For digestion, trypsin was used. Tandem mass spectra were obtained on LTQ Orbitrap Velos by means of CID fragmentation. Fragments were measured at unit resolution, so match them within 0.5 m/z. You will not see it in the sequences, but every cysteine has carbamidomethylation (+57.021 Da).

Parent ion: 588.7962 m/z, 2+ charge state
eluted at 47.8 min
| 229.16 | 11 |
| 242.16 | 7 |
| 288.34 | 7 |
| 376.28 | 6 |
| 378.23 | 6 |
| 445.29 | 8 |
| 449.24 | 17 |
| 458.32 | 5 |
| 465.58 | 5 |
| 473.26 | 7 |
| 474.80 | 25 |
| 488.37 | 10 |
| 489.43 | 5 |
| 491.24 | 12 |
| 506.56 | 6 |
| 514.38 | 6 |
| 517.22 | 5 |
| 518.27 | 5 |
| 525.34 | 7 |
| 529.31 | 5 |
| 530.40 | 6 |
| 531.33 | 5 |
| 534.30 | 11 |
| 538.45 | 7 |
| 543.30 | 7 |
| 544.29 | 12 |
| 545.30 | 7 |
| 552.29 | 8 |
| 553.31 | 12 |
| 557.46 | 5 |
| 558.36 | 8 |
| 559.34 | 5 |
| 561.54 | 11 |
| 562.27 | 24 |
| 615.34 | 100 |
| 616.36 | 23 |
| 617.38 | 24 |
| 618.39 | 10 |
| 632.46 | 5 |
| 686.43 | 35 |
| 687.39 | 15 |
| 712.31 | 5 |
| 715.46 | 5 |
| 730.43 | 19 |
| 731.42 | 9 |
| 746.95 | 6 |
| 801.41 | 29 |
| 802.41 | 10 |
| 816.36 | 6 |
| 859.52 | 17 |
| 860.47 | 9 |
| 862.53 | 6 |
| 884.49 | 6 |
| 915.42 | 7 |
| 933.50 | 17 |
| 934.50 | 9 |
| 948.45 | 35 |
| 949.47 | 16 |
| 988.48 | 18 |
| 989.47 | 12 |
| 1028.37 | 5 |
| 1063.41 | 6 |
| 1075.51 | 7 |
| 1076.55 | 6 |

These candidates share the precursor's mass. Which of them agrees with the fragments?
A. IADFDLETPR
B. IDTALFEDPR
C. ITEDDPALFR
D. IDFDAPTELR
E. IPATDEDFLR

Option D, IDFDAPTELR.

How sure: almost certain, 99%
Interpreted peaks: b2 229.16, y2 288.34, b3 376.28, b4-H2O 473.26, y8^2 474.80, b4 491.24, y4 518.27, a5 534.30, b5-H2O 544.29, b5 562.27, y5 615.34, y5 iso1 616.36, y6 686.43, y6 iso1 687.39, y7 801.41, y7 iso1 802.41, y8 948.45, y8 iso1 949.47